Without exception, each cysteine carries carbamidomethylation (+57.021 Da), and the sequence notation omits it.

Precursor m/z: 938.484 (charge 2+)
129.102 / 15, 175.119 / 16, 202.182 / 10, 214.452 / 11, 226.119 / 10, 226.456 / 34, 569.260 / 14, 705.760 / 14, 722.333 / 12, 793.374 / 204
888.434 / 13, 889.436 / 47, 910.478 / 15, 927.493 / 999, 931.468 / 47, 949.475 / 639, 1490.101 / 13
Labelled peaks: no assignments
Proposed peptides: no peptide assigned

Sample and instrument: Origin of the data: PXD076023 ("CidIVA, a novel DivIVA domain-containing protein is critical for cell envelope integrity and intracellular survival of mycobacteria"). Conditions of this sample: organism: Mycobacterium smegmatis; material: cell lysate immunoprecipitate; treatment: anti-FLAG pull-down; time: 12 h growth. The enzyme used for digestion was trypsin. Spectra were acquired by HCD fragmentation; the instrument was orbitrap.